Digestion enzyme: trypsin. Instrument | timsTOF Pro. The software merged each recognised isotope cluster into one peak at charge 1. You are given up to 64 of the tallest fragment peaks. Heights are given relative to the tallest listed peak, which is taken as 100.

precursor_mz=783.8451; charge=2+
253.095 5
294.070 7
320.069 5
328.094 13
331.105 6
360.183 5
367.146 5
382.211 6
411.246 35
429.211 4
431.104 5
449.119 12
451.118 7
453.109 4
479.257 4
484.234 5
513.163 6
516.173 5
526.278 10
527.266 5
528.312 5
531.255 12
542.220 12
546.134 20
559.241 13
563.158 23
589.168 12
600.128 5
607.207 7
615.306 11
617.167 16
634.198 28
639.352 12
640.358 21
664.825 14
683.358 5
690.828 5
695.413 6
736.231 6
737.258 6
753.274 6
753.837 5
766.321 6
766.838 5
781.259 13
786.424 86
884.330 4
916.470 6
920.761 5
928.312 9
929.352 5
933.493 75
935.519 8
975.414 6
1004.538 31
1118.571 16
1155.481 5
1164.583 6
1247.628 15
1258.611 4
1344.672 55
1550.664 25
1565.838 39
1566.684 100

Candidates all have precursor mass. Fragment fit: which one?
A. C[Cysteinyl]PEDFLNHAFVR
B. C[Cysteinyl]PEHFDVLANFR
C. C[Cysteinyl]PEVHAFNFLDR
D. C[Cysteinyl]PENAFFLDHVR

The answer is D, C[Cysteinyl]PENAFFLDHVR.

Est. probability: 0.90
Explained peaks: 411.25 y3, 526.28 y4, 639.35 y5, 786.42 y6, 933.49 y7, 1004.54 y8, 1118.57 y9, 1247.63 y10, 1344.67 y11, 320.07 b2, 449.12 b3, 563.16 b4, 634.20 b5, 781.26 b6, 916.47 y7-NH3, 615.31 y10-H2O²⁺, 431.10 b3-H2O, 546.13 b4-NH3, 617.17 b5-NH3, 753.27 a6, 1566.68 p, 253.10 int DH